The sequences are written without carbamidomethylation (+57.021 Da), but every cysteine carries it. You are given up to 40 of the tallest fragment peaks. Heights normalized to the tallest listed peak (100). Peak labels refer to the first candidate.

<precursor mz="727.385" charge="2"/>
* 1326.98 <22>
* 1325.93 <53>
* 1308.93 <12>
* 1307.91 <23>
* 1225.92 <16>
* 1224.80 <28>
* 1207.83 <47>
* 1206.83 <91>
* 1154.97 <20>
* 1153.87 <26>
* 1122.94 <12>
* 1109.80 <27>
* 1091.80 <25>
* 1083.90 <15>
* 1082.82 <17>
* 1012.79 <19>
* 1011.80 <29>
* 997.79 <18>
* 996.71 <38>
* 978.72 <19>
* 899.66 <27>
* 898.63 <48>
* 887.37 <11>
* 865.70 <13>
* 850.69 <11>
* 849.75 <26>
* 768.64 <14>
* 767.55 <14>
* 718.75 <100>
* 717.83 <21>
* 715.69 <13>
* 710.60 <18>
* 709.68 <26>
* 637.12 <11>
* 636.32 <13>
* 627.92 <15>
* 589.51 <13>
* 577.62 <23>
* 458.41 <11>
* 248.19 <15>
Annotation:
y5 589.51
y7 +ME 849.75
y8 +F 996.71
y9 +L 1109.80
y10 +D 1224.80
y11 +T 1325.93
b4 458.41
b7 +FME 865.70
b8 +L 978.72
b9 +I 1091.80
b10 +D 1206.83
b11 +T 1307.91
a5 577.62
y7 isotope 850.69
y8 isotope 997.79
b10 isotope 1207.83
y10 isotope 1225.92
b11 isotope 1308.93
y11 isotope 1326.98
Best hit: KTDLFMELIDTK (confidence 0.99)
Formula: C65H108N14O21S; Theoretical neutral mass: 1452.7534 Da; Share of listed intensity explained: 52%; Neutral mass: 1452.755 Da

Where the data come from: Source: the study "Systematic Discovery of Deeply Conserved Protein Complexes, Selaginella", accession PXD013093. Taxon: Selaginella moellendorffii. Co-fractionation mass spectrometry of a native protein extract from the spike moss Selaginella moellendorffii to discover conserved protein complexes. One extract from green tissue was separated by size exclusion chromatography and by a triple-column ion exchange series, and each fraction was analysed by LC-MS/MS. Conditions of this sample: run type: fraction series; material: green tissue; extract: native protein extract, size exclusion chromatography; fraction: SEC fraction 30. Protein cleavage by trypsin. Spectra from Orbitrap Fusion Lumos. MS2 resolution: low (0.5 m/z tolerance).